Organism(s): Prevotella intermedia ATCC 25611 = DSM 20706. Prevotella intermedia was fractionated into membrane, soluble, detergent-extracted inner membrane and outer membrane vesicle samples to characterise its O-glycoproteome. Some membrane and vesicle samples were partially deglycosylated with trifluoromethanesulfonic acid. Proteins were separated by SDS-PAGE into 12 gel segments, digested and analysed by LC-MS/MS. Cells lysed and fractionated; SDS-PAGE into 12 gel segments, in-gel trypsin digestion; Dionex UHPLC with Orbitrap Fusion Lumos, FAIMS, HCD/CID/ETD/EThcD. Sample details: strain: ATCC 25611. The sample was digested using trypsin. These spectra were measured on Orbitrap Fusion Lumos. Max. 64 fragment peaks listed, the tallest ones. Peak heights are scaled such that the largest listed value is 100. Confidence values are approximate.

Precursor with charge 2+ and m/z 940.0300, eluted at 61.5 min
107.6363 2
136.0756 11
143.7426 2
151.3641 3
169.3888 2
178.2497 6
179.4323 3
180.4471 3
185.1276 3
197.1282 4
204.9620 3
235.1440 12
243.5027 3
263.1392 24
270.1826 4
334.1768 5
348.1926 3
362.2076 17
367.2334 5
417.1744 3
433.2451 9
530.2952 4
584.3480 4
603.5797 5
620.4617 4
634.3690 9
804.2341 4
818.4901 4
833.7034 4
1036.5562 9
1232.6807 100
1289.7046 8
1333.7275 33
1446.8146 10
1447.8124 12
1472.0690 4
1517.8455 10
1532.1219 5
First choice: YVVALTPVSMAIFGALAR
Estimated confidence: probable, 90%
Formula: C88H143N21O22S
Monoisotopic mass: 1878.0437 Da
Share of listed intensity explained: 76%
Bonds covered: 8 of 17
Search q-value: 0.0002
Termini: one end was not made by the enzyme
Order taken from the database: Y1-V2, P7-V8, S9-M10, A11-I12, F13-R18
Matched peaks:
ion	m/z
y6	634.3690
y8	818.4901
y10	1036.5562
y12	1232.6807
y13	1333.7275
y14	1446.8146
y15	1517.8455
b2	263.1392
b3	362.2076
b4	433.2451
a2	235.1440
internal AL	185.1276
internal PV	197.1282
internal VVA	270.1826
imm Y	136.0756
y14+i	1447.8124